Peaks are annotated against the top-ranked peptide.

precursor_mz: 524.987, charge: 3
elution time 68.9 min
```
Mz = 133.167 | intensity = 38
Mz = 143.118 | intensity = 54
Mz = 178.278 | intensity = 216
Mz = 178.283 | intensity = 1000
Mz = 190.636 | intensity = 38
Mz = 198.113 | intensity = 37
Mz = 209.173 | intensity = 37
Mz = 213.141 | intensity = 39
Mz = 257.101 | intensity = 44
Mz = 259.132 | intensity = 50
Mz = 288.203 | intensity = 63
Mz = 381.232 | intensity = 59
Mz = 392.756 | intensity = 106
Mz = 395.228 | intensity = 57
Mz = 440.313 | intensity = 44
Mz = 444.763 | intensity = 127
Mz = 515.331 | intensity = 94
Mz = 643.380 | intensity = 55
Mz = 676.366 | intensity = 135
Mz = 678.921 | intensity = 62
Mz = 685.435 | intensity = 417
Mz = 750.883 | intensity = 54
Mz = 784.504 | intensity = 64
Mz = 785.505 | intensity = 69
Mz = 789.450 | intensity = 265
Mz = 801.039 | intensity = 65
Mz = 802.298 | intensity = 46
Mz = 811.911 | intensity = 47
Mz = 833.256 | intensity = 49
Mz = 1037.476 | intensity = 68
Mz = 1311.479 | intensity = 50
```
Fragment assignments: 143.118 is a2, 288.203 is y2, 392.756 is y7++, 395.228 is b7++, 444.763 is b8++, 515.331 is y4, 643.380 is b12++, 676.366 is b6, 685.435 is y6, 784.504 is y7, 789.450 is b7
Top hit: LGKYDVLVGINLLR (prob. 0.90)
Mods: none
Calculated monoisotopic mass: 1571.9399 Da
Protein's organism: Bacillus subtilis
Precursor neutral mass: 1571.939 Da

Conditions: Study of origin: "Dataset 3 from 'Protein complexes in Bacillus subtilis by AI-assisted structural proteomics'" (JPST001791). The sample was obtained from Bacillus subtilis subsp. subtilis str. 168. Experimental condition: strain: 168; material: cells, soluble proteome; treatment: in-cell crosslinking with DSSO; extract: crosslinked peptides enriched by cation exchange and size exclusion chromatography. Proteolysis: trypsin. The experiment used Orbitrap Fusion Lumos as its mass spectrometer.